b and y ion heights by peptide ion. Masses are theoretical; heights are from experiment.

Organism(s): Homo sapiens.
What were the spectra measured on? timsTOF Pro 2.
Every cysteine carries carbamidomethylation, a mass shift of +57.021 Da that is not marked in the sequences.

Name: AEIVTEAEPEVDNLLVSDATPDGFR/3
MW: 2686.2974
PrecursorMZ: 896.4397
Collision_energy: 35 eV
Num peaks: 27
314.171 60 b3
379.209 36 y3
413.239 61 b4
514.287 30 b5
532.754 42 y10^2
589.296 29 y11^2
591.289 100 y5
643.330 51 b6
692.336 70 y6
714.367 38 b7
763.373 41 y7
843.409 50 b8
874.429 5 y16^2
878.400 35 y8
922.955 41 y17^2
965.432 27 y9
987.476 34 y18^2
1022.995 37 y19^2
1064.501 41 y10
1069.505 14 b10
1087.516 5 y20^2
1138.040 34 y21^2
1168.573 22 b11
1177.585 23 y11
1187.574 17 y22^2
1519.739 21 y14
1623.811 5 b15

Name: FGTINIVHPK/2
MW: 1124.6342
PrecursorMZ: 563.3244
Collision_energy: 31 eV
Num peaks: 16
205.097 2 b2
244.166 13 y2
306.145 14 b3
381.224 21 y3
419.229 5 b4
480.293 35 y4
533.272 4 b5
593.377 33 y5
646.356 6 b6
707.420 100 y6
745.424 2 b7
820.504 50 y7
882.483 14 b8
921.552 17 y8
978.573 12 y9
979.536 1 b9

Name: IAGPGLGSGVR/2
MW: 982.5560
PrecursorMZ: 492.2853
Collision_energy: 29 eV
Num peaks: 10
331.209 38 y3
396.224 37 b5
418.241 18 y4
475.262 100 y5
509.308 14 b6
588.346 41 y6
645.368 35 y7
742.421 36 y8
799.442 69 y9
870.479 57 y10

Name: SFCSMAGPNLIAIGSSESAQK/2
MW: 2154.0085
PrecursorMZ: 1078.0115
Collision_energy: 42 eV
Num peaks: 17
395.138 74 b3
433.241 55 y4
684.248 89 b6
736.347 50 y7
741.269 47 b7
793.369 88 y8
906.453 100 y9
952.365 37 b9
977.490 61 y10
1090.574 26 y11
1178.533 55 b11
1249.570 84 b12
1362.654 54 b13
1414.754 99 y14
1419.676 22 b14
1471.775 36 y15
1542.812 11 y16

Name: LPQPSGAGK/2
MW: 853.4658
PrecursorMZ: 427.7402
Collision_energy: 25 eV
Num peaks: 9
211.144 22 b2
332.193 6 y4
339.203 4 b3
419.225 14 y5
516.278 100 y6
644.336 24 y7
651.346 22 b7
708.367 3 b8
741.389 16 y8

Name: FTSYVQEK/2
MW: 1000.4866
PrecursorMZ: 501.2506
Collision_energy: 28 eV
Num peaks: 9
276.155 46 y2
404.214 25 y3
503.282 32 y4
598.287 20 b5
666.346 31 y5
726.346 35 b6
753.378 100 y6
854.425 67 y7
855.388 35 b7

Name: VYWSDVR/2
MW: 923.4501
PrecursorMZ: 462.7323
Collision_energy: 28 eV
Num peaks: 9
263.139 16 b2
274.187 66 y2
389.214 7 y3
449.218 15 b3
476.246 62 y4
536.250 18 b4
651.277 10 b5
662.326 89 y5
825.389 100 y6

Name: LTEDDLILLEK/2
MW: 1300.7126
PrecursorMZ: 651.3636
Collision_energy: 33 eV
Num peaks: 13
344.182 97 b3
389.239 100 y3
502.324 71 y4
574.235 66 b5
615.408 68 y5
687.320 68 b6
728.492 78 y6
843.519 55 y7
913.488 72 b8
958.546 82 y8
1026.572 35 b9
1087.588 78 y9
1188.636 77 y10

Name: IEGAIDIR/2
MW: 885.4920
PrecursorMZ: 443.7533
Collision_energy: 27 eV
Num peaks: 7
243.134 4 b2
300.155 5 b3
371.193 1 b4
403.230 10 y3
484.277 1 b5
644.373 1 y6
773.415 100 y7

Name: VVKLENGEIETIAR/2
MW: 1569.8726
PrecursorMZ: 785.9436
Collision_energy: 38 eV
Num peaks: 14
440.323 44 b4
460.288 37 y4
569.366 32 b5
589.330 62 y5
683.409 92 b6
702.414 78 y6
740.430 78 b7
831.457 44 y7
869.473 52 b8
888.479 48 y8
982.557 100 b9
1002.521 73 y9
1131.564 77 y10
1244.648 44 y11

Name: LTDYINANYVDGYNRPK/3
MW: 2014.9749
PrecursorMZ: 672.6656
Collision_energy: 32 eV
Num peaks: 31
215.139 29 b2
244.166 27 y2
330.166 52 b3
367.701 30 y6^2
400.267 33 y3
425.214 39 y7^2
474.749 30 y8^2
493.229 51 b4
514.310 29 y4
556.280 52 y9^2
606.313 18 b5
613.302 60 y10^2
648.820 38 y11^2
677.373 25 y5
705.842 55 y12^2
720.356 34 b6
734.394 25 y6
762.384 91 y13^2
791.393 23 b7
843.915 62 y14^2
849.421 77 y7
901.429 100 y15^2
905.436 25 b8
935.442 12 b16^2
948.490 37 y8
951.953 39 y16^2
1068.500 19 b9
1111.553 11 y9
1225.596 9 y10
1296.633 17 y11
1410.676 26 y12

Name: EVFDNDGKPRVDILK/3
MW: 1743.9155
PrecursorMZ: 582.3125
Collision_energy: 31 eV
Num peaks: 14
260.197 20 y2
373.281 63 y3
376.187 60 b3
513.327 43 y9^2
570.840 77 y10^2
627.862 100 y11^2
685.375 93 y12^2
686.828 27 b12^2
743.370 62 b13^2
758.910 90 y13^2
840.530 18 y7
968.625 27 y8
1025.647 46 y9
1257.622 32 b11

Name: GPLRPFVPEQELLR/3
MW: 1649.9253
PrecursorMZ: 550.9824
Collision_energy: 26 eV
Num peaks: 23
288.203 21 y2
334.698 19 b6^2
384.232 54 b7^2
401.287 27 y3
424.267 24 b4
432.758 30 b8^2
442.745 100 y7^2
497.279 23 b9^2
530.330 30 y4
561.309 23 b10^2
625.830 18 b11^2
658.388 23 y5
668.388 49 b6
682.372 13 b12^2
692.391 22 y11^2
748.933 24 y12^2
767.456 99 b7
787.431 16 y6
884.484 85 y7
983.552 10 y8
993.552 3 b9
1121.610 15 b10
1227.673 11 y10

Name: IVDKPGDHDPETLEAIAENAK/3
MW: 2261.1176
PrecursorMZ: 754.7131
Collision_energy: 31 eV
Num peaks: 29
332.193 46 y3
431.725 22 b8^2
479.764 7 y9^2
489.238 100 b9^2
532.273 39 y5
537.764 63 b10^2
602.286 54 b11^2
643.335 48 y12^2
645.357 37 y6
652.810 55 b12^2
700.849 42 y13^2
709.352 62 b13^2
716.394 39 y7
725.383 44 b7
769.378 23 y14^2
773.873 51 b14^2
809.391 33 b15^2
845.436 25 y8
862.442 42 b8
865.933 73 b16^2
901.452 33 b17^2
903.929 51 y17^2
958.520 39 y9
965.973 44 b18^2
977.469 38 b9
1025.490 54 y19^2
1059.568 19 y10
1075.024 27 y20^2
1285.663 39 y12